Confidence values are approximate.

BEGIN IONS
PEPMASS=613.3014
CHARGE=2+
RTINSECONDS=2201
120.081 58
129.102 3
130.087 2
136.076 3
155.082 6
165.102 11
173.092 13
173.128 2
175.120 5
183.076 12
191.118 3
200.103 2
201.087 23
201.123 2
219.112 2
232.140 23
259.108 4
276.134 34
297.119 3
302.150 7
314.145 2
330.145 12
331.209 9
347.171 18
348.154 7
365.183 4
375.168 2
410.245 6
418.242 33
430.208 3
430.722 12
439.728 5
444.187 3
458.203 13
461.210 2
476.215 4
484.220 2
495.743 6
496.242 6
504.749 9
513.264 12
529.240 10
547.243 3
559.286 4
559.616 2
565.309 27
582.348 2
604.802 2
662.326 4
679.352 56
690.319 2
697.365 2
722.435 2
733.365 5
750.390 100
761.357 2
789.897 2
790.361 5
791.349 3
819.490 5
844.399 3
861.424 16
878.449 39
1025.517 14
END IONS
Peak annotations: 175.120 y1 +R, 232.140 y2 +G, 331.209 y3 +V, 418.242 y4 +S, 565.309 y5 +F, 679.352 y6 +N, 750.390 y7 +A, 878.449 y8 +Q, 439.728 y8++, 1025.517 y9 +F, 513.264 y9++, 201.087 b2 +EA, 348.154 b3 +F, 476.215 b4 +Q, 662.326 y6-NH3, 733.365 y7-NH3, 861.424 y8-NH3, 430.722 y8-H2O++, 504.749 y9-NH3++, 183.076 b2-H2O, 330.145 b3-H2O, 458.203 b4-H2O, 529.240 b5-H2O, 173.092 a2, 191.118 int. AF-CO, 200.103 int. QA, 219.112 int. AF, 276.134 int. FQ, 314.145 int. QAN, 347.171 int. AFQ, 120.081 Imm-F
Top hit: EAFQANFSVGR
Est. probability: 0.99
Competing matches: -
Calculated monoisotopic mass: 1224.5887 Da

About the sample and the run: Recorded for this sample: run type: standard. Fragmentation method: HCD. The sample consists of synthetic peptides.